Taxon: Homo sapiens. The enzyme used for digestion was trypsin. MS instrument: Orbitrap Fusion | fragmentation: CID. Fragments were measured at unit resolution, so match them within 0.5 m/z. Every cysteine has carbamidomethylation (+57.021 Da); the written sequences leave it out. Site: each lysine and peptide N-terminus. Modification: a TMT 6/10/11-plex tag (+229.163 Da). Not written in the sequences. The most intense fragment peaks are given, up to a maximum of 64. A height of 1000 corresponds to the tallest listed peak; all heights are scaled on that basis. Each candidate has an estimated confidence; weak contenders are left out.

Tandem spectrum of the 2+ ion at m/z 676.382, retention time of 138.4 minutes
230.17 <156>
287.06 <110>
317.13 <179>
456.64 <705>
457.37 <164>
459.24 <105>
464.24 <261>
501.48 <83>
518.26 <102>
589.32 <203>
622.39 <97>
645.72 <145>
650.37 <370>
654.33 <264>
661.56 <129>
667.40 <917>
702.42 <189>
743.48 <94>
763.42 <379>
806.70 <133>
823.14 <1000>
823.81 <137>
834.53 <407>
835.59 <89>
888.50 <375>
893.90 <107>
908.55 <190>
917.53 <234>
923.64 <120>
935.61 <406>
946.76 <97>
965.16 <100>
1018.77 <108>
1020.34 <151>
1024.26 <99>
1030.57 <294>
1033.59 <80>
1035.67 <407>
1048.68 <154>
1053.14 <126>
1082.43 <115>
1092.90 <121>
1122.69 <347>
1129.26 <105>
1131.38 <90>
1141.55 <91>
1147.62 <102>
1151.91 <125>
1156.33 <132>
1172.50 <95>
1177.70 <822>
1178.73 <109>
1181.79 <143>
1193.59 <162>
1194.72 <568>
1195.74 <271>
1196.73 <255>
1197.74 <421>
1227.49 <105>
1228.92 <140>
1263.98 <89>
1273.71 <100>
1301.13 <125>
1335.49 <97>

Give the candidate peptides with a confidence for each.
SFWLATIER
How sure: 0.99

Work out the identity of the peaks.
y4+	518.26
y5+ +A	589.32
y6+ +L	702.42
y7+ +W	888.50
y8+ +F	1035.67
b1+ +S	317.13
b2+ +F	464.24
b3+ +W	650.37
b4+ +L	763.42
b5+ +A	834.53
b6+ +T	935.61
b7+ +I	1048.68
b8+ +E	1177.70
b6-H2O+	917.53
b7-H2O+	1030.57
a3+	622.39
prec-H2O++	667.40
b5+ isotope	835.59
b8+ isotope	1178.73

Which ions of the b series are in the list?
b1, b2, b3, b4, b5, b6, b7 and b8.

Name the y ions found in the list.
y4, y5, y6, y7 and y8.